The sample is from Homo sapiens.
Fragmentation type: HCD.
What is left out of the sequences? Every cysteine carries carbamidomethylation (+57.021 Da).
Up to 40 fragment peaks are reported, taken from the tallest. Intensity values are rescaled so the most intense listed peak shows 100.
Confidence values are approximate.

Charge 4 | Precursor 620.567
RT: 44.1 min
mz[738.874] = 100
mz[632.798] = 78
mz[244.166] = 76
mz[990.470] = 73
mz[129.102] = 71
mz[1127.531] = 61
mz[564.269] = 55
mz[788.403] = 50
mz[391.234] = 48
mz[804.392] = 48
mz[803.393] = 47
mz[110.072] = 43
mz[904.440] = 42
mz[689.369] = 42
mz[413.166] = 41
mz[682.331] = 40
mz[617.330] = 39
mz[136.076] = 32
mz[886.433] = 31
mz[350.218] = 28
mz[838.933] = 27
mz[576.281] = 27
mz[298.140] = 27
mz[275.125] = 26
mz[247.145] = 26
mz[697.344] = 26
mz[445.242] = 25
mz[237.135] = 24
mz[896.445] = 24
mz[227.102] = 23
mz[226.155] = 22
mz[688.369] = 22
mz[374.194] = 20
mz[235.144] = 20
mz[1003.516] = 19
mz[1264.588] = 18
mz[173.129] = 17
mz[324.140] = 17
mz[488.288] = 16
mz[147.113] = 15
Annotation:
ion	m/z
y(1)	147.113
y(2)	244.166
y(4)	445.242
y(5)	576.281
y(6)	689.369
y(7)	804.392
y(8)	990.470
y(9)	1127.531
y(9) 2+	564.269
y(10)	1264.588
y(10) 2+	632.798
y(11) 2+	682.331
y(12) 2+	738.874
y(13) 2+	788.403
y(14) 2+	838.933
y(15) 2+	896.445
b(3)	391.234
b(4)	488.288
b(5)	617.330
b(6)	688.369
b(7)	803.393
b(8)	904.440
b(9)	1003.516
y(1)-H2O	129.102
y(2)-H2O	226.155
b(8)-H2O	886.433
int(PQ[+0.9840])	227.102
int(VH)	237.135
int(HH)	275.125
int(PQ[+0.9840]A)	298.140
int(IVH)	350.218
int(VHH)	374.194
int(PQ[+0.9840]AD)	413.166
imm(H)	110.072
imm(Y)	136.076
Rank 1: KVYPQ[+0.9840]ADTVIVHHWDIMSNPK, almost certain
Intensity explained: 93% | Bonds covered: 17 of 20 | Precursor neutral mass: 2478.239 Da